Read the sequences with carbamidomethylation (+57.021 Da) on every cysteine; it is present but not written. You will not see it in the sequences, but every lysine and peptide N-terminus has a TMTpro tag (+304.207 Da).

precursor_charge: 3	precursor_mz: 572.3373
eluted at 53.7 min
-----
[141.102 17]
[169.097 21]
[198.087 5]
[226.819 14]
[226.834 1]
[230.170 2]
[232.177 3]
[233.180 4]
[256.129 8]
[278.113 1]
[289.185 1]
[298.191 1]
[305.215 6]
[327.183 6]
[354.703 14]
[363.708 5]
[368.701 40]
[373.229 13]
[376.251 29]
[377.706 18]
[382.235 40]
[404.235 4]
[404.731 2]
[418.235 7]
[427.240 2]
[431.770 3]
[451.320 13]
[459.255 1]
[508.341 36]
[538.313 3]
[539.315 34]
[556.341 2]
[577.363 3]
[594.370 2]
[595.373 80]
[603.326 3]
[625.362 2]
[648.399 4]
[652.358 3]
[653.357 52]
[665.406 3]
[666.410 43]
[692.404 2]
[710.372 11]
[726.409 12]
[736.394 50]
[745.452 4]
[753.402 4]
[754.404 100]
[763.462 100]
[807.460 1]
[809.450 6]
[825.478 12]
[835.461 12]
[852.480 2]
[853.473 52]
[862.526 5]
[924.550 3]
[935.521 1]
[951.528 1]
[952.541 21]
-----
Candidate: AYNTVVPASGK
Conf.: 99%
Not ruled out: none
Modifications: only the fixed ones
Elemental formula: C65[13C]14H129N15[15N]4O22
Precursor mass error: -0.6 ppm
Explained intensity: 82%
Bond coverage: 10 of 10
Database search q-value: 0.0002
Neutral mass: 1713.990 Da
Order taken from the database: none
Annotated peaks: 451.320: y1, 508.341: y2, 595.373: y3, 298.191: y3++, 666.410: y4, 763.462: y5, 382.235: y5++, 862.526: y6, 431.770: y6++, 376.251: b1, 539.315: b2, 653.357: b3, 754.404: b4, 853.473: b5, 952.541: b6, 577.363: y3-H2O, 289.185: y3-H2O++, 648.399: y4-H2O, 745.452: y5-H2O, 373.229: y5-H2O++, 736.394: b4-H2O, 835.461: b5-H2O, 935.521: b6-NH3, 625.362: a3, 726.409: a4, 825.478: a5, 924.550: a6, 141.102: int. PA-CO, 169.097: int. PA, 256.129: int. PAS, 278.113: int. YN, 305.215: tag ion

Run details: Protease for the digest: trypsin. The experiment used Orbitrap Fusion Lumos as its mass spectrometer.